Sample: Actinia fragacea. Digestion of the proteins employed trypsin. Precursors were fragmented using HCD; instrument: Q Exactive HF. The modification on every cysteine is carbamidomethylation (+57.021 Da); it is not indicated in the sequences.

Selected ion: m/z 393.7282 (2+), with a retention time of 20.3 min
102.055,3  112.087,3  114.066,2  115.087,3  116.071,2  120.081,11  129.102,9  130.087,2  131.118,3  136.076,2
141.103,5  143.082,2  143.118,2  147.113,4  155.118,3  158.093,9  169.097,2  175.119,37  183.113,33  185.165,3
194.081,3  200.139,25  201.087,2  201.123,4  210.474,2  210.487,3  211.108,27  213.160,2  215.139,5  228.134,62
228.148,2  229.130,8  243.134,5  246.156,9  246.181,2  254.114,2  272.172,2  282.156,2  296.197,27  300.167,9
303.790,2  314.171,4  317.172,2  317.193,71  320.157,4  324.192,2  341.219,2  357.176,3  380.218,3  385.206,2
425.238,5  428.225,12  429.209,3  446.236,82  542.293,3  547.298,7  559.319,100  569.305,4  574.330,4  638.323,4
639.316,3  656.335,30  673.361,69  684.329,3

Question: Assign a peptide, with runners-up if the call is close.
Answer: LNIEAAR (firm)

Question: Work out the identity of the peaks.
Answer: 102.06 is imm E | 112.09 is imm R-NH3 | 115.09 is internal AA-CO | 143.08 is internal AA | 158.09 is y1-NH3+ | 175.12 is y1+ | 200.14 is a2+ | 201.09 is internal EA | 211.11 is b2-NH3+ | 215.14 is internal IE-CO | 228.13 is b2+ | 228.15 is y2-H2O+ | 229.13 is y2-NH3+ | 243.13 is internal IE | 246.16 is y2+ | 300.17 is y3-NH3+ | 314.17 is internal IEA | 317.19 is y3+ | 324.19 is b3-NH3+ | 341.22 is b3+ | 357.18 is internal NIE | 385.21 is internal IEAA | 428.23 is y4-H2O+ | 429.21 is y4-NH3+ | 446.24 is y4+ | 542.29 is y5-NH3+ | 559.32 is y5+ | 656.34 is y6-NH3+ | 673.36 is y6+

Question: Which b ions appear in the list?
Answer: b2 and b3.